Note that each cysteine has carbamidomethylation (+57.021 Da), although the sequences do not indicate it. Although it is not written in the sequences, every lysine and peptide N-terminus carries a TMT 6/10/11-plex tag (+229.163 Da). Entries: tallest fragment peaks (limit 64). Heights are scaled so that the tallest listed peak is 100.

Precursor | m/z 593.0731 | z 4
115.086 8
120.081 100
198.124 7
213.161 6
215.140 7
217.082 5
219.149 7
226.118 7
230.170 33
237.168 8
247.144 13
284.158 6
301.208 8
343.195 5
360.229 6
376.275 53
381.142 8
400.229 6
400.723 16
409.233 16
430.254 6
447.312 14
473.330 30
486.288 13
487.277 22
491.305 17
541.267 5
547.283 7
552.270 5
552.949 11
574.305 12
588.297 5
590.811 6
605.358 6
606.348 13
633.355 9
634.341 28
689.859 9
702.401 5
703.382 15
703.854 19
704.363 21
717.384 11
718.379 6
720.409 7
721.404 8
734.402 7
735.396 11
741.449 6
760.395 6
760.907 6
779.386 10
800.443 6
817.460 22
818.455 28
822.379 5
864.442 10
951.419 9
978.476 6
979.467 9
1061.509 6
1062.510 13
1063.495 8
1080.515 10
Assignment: AQ[+0.9840]GFTEDTIVFLPQTDK
Confidence: confident, 98%
Mods: deamidation on Q2
Elemental formula: C102[13C]8H171N21[15N]2O34
Calculated mass: 2368.2568 Da
Matched intensity: 62%
Cleavages seen: 12 of 16
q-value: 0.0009
Neutral mass: 2368.263 Da
Residues whose order the peaks leave open: I9-L12, Q14-T15
Identified fragments: 376.275 [y1] | 491.305 [y2] | 720.409 [y4] | 817.460 [y5] | 409.233 [y5 2+] | 301.208 [b1] | 430.254 [b2] | 487.277 [b3] | 634.341 [b4] | 735.396 [b5] | 864.442 [b6] | 979.467 [b7] | 1080.515 [b8] | 702.401 [y4-H2O] | 703.382 [y4-NH3] | 800.443 [y5-NH3] | 400.229 [y5-H2O 2+] | 400.723 [y5-NH3 2+] | 717.384 [b5-H2O] | 1062.510 [b8-H2O] | 1063.495 [b8-NH3] | 606.348 [a4] | 198.124 [int(PQ-CO)] | 213.161 [int(IV)] | 215.140 [int(TI)] | 217.082 [int(DT)] | 219.149 [int(VF-CO)] | 226.118 [int(PQ)] | 247.144 [int(VF)] | 360.229 [int(IVF)] | 120.081 [F immonium] | 230.170 [intact tag]

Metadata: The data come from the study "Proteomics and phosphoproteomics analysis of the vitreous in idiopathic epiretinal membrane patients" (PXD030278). Origin (species): Homo sapiens. The study characterizes the vitreous proteome and phosphoproteome of patients with idiopathic epiretinal membrane, compared with patients with idiopathic macular hole as controls, to find fibrosis-related biomarkers and therapeutic targets. Samples were TMT-labelled and pooled, with parallel reaction monitoring used for verification. Conditions of this sample: material: vitreous humor. Protease for the digest: trypsin. The fragmentation method was HCD, and the measurements were made on Orbitrap Exploris 480.